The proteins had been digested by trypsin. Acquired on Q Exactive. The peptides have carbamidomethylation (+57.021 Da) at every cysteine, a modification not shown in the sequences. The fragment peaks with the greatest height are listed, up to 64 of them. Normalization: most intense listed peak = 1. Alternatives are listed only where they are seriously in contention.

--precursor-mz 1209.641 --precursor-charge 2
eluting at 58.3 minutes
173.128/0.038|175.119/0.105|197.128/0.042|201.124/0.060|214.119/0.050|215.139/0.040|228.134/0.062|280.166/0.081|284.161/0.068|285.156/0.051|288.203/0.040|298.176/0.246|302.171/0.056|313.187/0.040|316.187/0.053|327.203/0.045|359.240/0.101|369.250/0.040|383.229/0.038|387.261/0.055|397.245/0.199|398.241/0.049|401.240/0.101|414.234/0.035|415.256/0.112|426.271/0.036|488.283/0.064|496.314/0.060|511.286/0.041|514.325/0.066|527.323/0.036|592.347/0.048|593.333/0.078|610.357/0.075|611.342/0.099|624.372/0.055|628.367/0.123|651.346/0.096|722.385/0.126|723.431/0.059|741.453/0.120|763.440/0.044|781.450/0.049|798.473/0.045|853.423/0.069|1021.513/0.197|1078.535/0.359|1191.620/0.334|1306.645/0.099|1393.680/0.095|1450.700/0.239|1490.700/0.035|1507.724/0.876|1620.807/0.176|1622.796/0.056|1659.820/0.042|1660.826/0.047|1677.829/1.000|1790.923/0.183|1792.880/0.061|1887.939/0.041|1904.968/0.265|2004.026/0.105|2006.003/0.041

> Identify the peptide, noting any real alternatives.
ITTVVNIGIGGSDLGPAMAYEALR - firm

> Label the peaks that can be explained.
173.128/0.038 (internal TV-CO)|175.119/0.105 (y1)|197.128/0.042 (b2-H2O)|201.124/0.060 (internal TV)|214.119/0.050 (internal VN)|215.139/0.040 (b2)|228.134/0.062 (internal NI)|280.166/0.081 (none)|284.161/0.068 (internal TTV-H2O)|285.156/0.051 (internal NIG)|288.203/0.040 (y2)|298.176/0.246 (b3-H2O)|302.171/0.056 (internal TTV)|313.187/0.040 (internal VVN)|316.187/0.053 (b3)|327.203/0.045 (internal VNI)|359.240/0.101 (y3)|369.250/0.040 (none)|383.229/0.038 (none)|387.261/0.055 (a4)|397.245/0.199 (b4-H2O)|398.241/0.049 (internal NIGI)|401.240/0.101 (internal TTVV)|414.234/0.035 (internal TVVN)|415.256/0.112 (b4)|426.271/0.036 (internal VVNI)|488.283/0.064 (y4)|496.314/0.060 (b5-H2O)|511.286/0.041 (none)|514.325/0.066 (b5)|527.323/0.036 (none)|592.347/0.048 (none)|593.333/0.078 (none)|610.357/0.075 (b6-H2O)|611.342/0.099 (b6-NH3)|624.372/0.055 (none)|628.367/0.123 (b6)|651.346/0.096 (y5)|722.385/0.126 (y6)|723.431/0.059 (none)|741.453/0.120 (b7)|763.440/0.044 (none)|781.450/0.049 (b8-NH3)|798.473/0.045 (b8)|853.423/0.069 (y7)|1021.513/0.197 (y9)|1078.535/0.359 (y10)|1191.620/0.334 (y11)|1306.645/0.099 (y12)|1393.680/0.095 (y13)|1450.700/0.239 (y14)|1490.700/0.035 (y15-NH3)|1507.724/0.876 (y15)|1620.807/0.176 (y16)|1622.796/0.056 (none)|1659.820/0.042 (y17-H2O)|1660.826/0.047 (y17-H2O 13C)|1677.829/1.000 (y17)|1790.923/0.183 (y18)|1792.880/0.061 (none)|1887.939/0.041 (y19-NH3)|1904.968/0.265 (y19)|2004.026/0.105 (y20)|2006.003/0.041 (none)

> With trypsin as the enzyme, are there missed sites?
Zero.